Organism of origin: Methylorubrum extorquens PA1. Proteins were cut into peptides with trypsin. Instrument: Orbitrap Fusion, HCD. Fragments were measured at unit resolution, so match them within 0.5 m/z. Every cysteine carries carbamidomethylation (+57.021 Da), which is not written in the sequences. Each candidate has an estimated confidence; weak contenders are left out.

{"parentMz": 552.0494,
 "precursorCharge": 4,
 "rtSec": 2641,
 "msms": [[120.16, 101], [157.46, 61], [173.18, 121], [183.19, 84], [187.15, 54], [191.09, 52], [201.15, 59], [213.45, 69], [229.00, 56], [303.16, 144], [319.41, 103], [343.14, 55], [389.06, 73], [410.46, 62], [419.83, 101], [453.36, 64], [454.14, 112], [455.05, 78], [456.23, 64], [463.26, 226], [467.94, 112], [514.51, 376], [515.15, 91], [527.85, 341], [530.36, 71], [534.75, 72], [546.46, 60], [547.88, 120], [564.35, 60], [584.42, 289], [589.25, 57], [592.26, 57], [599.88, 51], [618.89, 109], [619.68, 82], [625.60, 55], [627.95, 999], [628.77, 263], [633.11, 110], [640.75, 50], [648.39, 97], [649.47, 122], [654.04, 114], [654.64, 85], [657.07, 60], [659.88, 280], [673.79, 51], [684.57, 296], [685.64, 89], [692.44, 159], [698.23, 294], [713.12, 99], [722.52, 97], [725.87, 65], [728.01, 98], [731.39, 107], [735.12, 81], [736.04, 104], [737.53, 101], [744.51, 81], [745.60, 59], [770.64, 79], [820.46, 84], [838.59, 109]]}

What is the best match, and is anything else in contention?
LDARPIATLSLEAQERHER
Confidence in the match: confident, 99%

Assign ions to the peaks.
y7²⁺ at 463.26, y8²⁺ at 527.85, y9²⁺ at 584.42, y10²⁺ at 627.95, y11²⁺ at 684.57, y12²⁺ at 735.12, y13²⁺ at 770.64, y17³⁺ at 659.88, y18³⁺ at 698.23, b7 at 737.53, b8 at 838.59, b8²⁺ at 419.83, b6-H2O at 648.39, b8-H2O at 820.46, a2 at 201.15, parent-H2O⁴⁺ at 547.88

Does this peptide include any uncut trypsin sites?
No cut occurred after R16, so the count is 1.

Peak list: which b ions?
b7 and b8.

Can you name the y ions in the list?
y7, y8, y9, y10, y11, y12, y13, y17 and y18.

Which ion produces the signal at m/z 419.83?
m/z 419.83 = b8²⁺; the first 8 residues (LDARPIAT), charge 2+.